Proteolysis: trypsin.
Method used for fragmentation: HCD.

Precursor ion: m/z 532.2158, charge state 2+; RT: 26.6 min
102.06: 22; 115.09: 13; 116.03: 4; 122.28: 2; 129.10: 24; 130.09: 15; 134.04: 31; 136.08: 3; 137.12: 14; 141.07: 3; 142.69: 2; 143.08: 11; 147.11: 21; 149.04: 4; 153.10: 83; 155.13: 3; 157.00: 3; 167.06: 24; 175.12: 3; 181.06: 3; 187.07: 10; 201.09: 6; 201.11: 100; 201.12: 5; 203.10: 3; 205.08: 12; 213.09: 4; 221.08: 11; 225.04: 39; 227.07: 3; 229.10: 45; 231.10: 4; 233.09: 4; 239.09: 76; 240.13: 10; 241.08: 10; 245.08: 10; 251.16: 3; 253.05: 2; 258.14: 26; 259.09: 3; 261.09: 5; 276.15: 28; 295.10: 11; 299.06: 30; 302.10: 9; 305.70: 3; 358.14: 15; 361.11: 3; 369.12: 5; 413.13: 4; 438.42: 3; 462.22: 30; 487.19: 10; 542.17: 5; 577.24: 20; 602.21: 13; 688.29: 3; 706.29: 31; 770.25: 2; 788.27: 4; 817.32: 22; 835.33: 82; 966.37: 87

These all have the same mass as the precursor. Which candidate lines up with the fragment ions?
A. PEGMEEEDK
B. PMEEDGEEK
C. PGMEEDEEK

Select B (PMEEDGEEK).

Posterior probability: 99%
Peak annotations:
| m/z | ion |
|---|---|
| 147.11 | y1 +K |
| 276.15 | y2 +E |
| 462.22 | y4 +GE |
| 577.24 | y5 +D |
| 706.29 | y6 +E |
| 835.33 | y7 +E |
| 966.37 | y8 +M |
| 229.10 | b2 +PM |
| 358.14 | b3 +E |
| 487.19 | b4 +E |
| 602.21 | b5 +D |
| 788.27 | b7 +GE |
| 129.10 | y1-18 |
| 130.09 | y1-17 |
| 258.14 | y2-18 |
| 817.32 | y7-18 |
| 201.11 | a2 |
| 187.07 | int. GE |
| 227.07 | int. ED-18 |
| 231.10 | int. EE-28 |
| 233.09 | int. ME-28 |
| 241.08 | int. EE-18 |
| 245.08 | int. ED |
| 259.09 | int. EE |
| 261.09 | int. ME |
| 302.10 | int. EDG |
| 102.06 | Imm-E |